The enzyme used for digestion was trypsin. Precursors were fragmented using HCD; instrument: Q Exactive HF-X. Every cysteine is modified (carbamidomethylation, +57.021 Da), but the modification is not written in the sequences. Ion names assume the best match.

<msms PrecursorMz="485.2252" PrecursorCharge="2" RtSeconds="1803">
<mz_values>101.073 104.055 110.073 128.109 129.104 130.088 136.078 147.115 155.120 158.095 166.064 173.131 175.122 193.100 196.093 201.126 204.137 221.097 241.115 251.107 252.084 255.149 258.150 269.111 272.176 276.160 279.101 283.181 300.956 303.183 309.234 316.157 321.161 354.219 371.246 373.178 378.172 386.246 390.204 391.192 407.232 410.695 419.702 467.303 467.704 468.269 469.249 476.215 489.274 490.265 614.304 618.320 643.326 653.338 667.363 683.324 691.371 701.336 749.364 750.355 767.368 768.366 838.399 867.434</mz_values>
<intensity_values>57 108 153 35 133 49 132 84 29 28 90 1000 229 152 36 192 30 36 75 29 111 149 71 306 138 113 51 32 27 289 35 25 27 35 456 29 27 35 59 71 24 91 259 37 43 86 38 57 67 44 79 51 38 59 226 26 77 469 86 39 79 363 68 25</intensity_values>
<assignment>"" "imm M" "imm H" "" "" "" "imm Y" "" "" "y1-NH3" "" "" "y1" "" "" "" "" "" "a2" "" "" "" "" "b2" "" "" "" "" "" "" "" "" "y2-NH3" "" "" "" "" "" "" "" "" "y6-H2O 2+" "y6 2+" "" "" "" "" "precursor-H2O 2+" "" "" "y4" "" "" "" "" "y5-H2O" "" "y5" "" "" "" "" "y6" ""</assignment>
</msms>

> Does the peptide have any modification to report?
No modification to report.

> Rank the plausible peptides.
MHSEFYR
Reliability: high
Probably co-isolated: TVDYVNEK, 2+, precursor 484.25. Ions: y1 (147.115), b2 (201.126), y2 (276.160), b3 (316.157), y3 (390.204), y4 (489.274), y6 (767.368)